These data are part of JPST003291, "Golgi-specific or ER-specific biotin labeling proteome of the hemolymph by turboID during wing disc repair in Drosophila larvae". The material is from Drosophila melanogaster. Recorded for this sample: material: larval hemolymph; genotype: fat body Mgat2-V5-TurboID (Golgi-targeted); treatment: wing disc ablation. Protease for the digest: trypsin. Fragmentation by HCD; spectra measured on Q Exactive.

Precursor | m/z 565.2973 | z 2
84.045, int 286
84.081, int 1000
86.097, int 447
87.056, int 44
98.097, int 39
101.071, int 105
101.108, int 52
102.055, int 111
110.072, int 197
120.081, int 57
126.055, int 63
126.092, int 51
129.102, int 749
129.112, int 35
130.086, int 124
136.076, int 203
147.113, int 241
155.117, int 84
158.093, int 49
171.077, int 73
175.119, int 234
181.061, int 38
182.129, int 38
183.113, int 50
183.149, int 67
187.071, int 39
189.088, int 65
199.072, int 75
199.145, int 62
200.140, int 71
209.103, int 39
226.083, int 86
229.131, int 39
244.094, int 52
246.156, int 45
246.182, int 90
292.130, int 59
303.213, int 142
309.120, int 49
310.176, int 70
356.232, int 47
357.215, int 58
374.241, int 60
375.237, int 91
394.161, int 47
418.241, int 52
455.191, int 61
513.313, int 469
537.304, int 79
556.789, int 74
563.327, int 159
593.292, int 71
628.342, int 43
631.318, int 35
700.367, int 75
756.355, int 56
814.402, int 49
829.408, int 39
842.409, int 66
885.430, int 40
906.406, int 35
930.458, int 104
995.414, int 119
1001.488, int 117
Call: KATEYYQVK
Confidence: 99%
Mods: none; Calculated mass: 1128.5815 Da; Intensity explained: 54%; Backbone bonds with an ion: 8 of 8; Neutral mass: 1128.580 Da; Order not fixed by the main ion series: none
Interpreted peaks: immonium E-H2O 84.045, immonium K-NH3 84.081, immonium Q 101.071, a1 101.108, immonium E 102.055, y1-H2O 129.102, y1-NH3 130.086, immonium Y 136.076, y1 147.113, b2-H2O 182.129, b2-NH3 183.113, b2 200.140, y2 246.182, y3-H2O 356.232, y3-NH3 357.215, y3 374.241, internal-TEY 394.161, internal-YYQ 455.191, y4 537.304, precursor-NH3^2 556.789, b5 593.292, y5 700.367, b6 756.355, y6 829.408, y7 930.458, y8 1001.488